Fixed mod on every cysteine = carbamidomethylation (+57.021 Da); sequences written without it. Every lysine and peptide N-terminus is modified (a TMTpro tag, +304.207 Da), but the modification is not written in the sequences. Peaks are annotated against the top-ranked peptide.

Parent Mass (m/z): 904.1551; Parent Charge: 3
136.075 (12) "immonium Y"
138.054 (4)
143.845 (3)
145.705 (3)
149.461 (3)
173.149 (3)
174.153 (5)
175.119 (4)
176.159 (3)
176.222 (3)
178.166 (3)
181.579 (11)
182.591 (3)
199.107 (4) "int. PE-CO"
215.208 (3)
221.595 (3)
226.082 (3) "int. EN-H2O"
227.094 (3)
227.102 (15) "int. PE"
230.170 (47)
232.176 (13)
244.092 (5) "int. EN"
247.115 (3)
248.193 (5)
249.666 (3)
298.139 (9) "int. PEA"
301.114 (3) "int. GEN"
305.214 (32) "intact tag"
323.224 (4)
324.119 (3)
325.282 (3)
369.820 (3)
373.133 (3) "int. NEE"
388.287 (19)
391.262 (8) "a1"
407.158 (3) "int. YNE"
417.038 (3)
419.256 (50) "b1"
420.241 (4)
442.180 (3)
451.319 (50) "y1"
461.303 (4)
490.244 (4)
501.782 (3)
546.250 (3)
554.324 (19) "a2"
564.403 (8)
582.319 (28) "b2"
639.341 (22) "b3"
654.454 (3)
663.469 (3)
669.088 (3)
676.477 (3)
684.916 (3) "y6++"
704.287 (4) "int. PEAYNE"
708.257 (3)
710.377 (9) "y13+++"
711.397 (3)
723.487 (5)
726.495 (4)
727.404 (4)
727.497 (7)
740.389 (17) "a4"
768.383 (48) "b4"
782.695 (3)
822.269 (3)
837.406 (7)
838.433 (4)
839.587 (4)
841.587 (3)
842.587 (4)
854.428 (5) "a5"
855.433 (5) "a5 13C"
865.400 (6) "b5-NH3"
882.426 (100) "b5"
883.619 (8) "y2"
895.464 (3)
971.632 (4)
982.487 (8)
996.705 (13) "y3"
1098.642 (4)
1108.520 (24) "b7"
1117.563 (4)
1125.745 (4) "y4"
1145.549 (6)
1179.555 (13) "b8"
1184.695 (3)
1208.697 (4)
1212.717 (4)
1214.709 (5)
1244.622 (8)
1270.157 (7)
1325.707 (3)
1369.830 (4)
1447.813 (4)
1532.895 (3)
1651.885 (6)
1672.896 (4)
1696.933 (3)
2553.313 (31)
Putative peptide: NYGENPEAYNEELKK
ID confidence: 99%
Modified residues: only the fixed ones
Elemental formula: C102[13C]21H191N23[15N]6O38
Calculated monoisotopic mass: 2709.4431 Da
Precursor mass error: +0.1 ppm
Bonds covered: 12 of 14
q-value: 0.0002
Taxon: Mus musculus
Observed mass: 2709.443 Da
Residues whose order the peaks leave open: P6-E7, N10-E11

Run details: Derived from Mus musculus. Sample conditions: material: chondrocytes; extract: total protein (unenriched); fraction: 10. Digestion was done with trypsin. Measured on Orbitrap Fusion Lumos.